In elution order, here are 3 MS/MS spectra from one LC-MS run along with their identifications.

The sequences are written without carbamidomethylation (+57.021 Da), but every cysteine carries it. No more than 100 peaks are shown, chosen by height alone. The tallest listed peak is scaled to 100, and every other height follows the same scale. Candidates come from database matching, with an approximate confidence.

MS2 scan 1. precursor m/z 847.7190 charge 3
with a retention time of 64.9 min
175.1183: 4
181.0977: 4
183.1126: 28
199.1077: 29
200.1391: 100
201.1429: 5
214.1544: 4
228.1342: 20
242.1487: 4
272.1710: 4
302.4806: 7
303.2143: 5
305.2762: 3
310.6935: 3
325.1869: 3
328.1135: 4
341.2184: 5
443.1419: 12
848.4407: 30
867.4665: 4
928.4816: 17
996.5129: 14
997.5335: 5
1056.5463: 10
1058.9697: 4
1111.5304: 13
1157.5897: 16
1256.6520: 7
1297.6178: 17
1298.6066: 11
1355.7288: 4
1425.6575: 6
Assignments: y2 +RK 303.2143; y7 867.4665; y8 +E 996.5129; y9 +D 1111.5304; y10 +W 1297.6178; b2 +NL 228.1342; b3 +P 325.1869; a2 200.1391; internal-PT-H2O 181.0977; internal-PT 199.1077; internal-PDD 328.1135; internal-PDDD 443.1419; a2+i 201.1429
Putative IDs: {"NLPTPDDDTFQWDENSTYVRK": "90%"}
Share of listed intensity explained: 57%
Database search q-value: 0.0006
Order not shown by the fragments: N1-L2, T4-Q11, N15-V19, R20-K21

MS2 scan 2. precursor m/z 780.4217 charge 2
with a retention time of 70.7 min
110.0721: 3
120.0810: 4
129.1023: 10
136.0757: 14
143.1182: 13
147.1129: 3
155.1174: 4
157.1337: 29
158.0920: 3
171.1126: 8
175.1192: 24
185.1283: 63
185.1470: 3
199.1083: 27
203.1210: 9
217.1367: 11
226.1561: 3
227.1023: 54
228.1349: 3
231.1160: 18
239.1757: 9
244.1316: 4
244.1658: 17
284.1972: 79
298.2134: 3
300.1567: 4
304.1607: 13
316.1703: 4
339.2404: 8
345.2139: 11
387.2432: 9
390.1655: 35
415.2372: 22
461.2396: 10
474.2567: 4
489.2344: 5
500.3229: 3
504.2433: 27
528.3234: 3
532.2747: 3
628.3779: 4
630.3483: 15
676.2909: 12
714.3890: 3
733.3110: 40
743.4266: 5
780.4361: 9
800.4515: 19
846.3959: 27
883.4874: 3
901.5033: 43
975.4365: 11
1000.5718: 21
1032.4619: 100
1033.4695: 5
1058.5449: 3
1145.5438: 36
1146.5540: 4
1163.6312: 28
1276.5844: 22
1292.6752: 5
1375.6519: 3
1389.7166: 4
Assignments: y1 +K 147.1129; y2 +P 244.1658; y3 +T 345.2139; y4 +E 474.2567; y6 +GV 630.3483; y7 +I 743.4266; y8 +G 800.4515; y9 +T 901.5033; y10 +V 1000.5718; y11 +Y 1163.6312; y12 +E 1292.6752; y13 +P 1389.7166; b2 +GL 171.1126; y1-H2O 129.1023; y2-H2O 226.1561; y9-H2O 883.4874; a2 143.1182; internal-GIG 228.1349; internal-PEY 390.1655; internal-PEYV 489.2344; Imm-Y 136.0757
Putative IDs: {"GLPEYVTGIGVETPK": "99%"}
Share of listed intensity explained: 27%
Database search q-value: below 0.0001
Order not shown by the fragments: G1-L2, G10-V11
Looks chimeric with: AIVMIGEIGGDAEER (2+, m/z 780.39): y1 175.1192; b2 185.1283; b3 284.1972; y2 304.1607; b4 415.2372; y4 504.2433; b5 528.3234; y6 676.2909; b7 714.3890; y7 733.3110; y8 846.3959; y9 975.4365; y10 1032.4619; y11 1145.5438; y12 1276.5844; y13 1375.6519

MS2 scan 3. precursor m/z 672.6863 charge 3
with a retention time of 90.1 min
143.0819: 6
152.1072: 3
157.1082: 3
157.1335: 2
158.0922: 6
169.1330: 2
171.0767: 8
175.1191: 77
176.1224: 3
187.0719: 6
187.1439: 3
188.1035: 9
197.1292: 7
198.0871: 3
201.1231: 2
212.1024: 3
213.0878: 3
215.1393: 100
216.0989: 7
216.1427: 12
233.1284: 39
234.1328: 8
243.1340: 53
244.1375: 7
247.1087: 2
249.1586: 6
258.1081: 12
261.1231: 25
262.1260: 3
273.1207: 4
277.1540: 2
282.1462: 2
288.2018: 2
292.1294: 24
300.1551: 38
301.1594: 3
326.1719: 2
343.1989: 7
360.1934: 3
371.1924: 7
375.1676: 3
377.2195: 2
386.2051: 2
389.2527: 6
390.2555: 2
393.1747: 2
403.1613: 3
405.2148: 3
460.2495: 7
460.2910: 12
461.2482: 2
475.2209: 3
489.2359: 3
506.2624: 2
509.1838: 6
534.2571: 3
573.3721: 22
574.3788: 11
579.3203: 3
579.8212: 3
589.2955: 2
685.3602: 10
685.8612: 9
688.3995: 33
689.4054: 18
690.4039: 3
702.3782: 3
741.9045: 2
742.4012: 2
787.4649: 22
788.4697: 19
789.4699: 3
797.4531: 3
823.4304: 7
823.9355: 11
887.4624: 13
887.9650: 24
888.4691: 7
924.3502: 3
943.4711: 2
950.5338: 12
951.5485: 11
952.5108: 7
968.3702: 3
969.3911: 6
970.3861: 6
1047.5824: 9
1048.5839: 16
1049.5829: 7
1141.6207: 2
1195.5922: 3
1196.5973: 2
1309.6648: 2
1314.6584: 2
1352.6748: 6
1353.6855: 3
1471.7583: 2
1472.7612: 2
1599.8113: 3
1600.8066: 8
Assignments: y1 +R 175.1191; y4 +AVD 460.2495; y5 +E 589.2955; y6 +L 702.3782; y10^2 579.3203; y12^2 +PD 685.3602; y13^2 +L 741.9045; y14^2 +Y 823.4304; y16^2 +GA 887.4624; b2 +LE 243.1340; b3 +G 300.1551; b4 +A 371.1924; b5 +Y 534.2571; b12 1314.6584; y1-H2O 157.1082; y1-NH3 158.0922; y2-NH3 273.1207; y7-H2O 797.4531; y12-NH3 1352.6748; y17-NH3^2 943.4711; b3-H2O 282.1462; a2 215.1393; a4 343.1989; a5 506.2624; internal-EG 187.0719; internal-PD 213.0878; internal-YL-CO 249.1586; internal-EGA 258.1081; internal-YL 277.1540; internal-GAY 292.1294; internal-LPD 326.1719; internal-GAYL 405.2148; internal-YLPD 489.2359; y1+i 176.1224; a2+i 216.1427; b2+i 244.1375; b3+i 301.1594; y10^2+i 579.8212; y12^2+i 685.8612; y13^2+i 742.4012; y14^2+i 823.9355; y16^2+i 887.9650; y16^2+2i 888.4691; y12-NH3+i 1353.6855
Putative IDs: {"LEGAYLPDADRILEAVDR": "99%"}
Share of listed intensity explained: 55%
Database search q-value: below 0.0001
Order not shown by the fragments: L1-E2, P7-D8, A9-I12, A15-D17

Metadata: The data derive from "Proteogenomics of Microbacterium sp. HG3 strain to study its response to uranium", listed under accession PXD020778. Sample: Microbacterium sp. The study examines the proteome of Microbacterium sp. HG3 exposed to 10 µM uranyl nitrate compared with unexposed control cultures. Samples were taken 30 min, 4 h and 24 h after exposure, and spectra were searched against a protein database derived from the strain's complete genome. Recorded for this sample: strain: HG3. Protease: trypsin. Acquisition was done on Q Exactive HF.